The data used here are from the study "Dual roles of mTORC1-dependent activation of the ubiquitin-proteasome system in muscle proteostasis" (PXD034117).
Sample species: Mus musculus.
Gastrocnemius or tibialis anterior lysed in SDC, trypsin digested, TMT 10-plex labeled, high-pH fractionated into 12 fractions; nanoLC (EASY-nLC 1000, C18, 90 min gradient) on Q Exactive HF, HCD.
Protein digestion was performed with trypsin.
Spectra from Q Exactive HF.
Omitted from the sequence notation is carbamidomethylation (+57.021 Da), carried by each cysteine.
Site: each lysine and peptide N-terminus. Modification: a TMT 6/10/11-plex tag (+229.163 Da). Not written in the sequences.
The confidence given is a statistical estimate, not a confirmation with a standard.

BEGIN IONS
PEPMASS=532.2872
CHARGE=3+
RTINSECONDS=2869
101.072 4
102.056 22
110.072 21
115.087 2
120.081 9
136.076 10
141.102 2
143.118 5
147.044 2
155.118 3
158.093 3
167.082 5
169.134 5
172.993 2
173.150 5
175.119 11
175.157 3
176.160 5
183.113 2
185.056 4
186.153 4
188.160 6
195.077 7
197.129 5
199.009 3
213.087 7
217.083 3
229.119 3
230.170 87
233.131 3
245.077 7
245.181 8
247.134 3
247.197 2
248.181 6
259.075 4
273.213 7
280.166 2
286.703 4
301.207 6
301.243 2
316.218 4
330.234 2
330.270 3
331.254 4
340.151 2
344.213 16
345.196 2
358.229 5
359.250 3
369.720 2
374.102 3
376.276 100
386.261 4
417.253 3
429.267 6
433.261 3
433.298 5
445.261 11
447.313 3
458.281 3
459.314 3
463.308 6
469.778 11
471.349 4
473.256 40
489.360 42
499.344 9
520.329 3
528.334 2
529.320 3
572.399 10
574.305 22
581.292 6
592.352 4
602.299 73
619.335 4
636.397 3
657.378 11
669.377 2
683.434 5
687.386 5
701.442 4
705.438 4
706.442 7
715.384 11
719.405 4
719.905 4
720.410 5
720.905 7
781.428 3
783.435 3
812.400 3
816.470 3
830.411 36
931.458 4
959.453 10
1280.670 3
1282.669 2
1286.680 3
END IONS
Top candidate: NEEIDEM[+15.9949]IK
Certainty: almost certain
Modified residues: oxidation on M7 | Elemental formula: C62[13C]8H117N13[15N]2O24S | Matched intensity: 61% | Cleavages seen: 8 of 8 | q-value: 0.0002 | Protein: Myosin regulatory light chain 2, ventricular/cardiac muscle isoform (Myl2, P51667) | Position in protein: 63-71
Annotated peaks: immonium E 102.056 | internal-DE-CO 217.083 | internal-ID 229.119 | cleaved tag 230.170 | internal-DE 245.077 | y2++ 245.181 | a1 316.218 | b1 344.213 | y1-NH3 359.250 | y1 376.276 | a2 445.261 | y2-H2O 471.349 | b2 473.256 | y2 489.360 | y3-CH4SO 572.399 | a3 574.305 | b3 602.299 | y3 636.397 | a4 687.386 | y4-CH4SO 701.442 | b4 715.384 | b5-H2O 812.400 | y5-CH4SO 816.470 | b5 830.411 | a6 931.458 | b6 959.453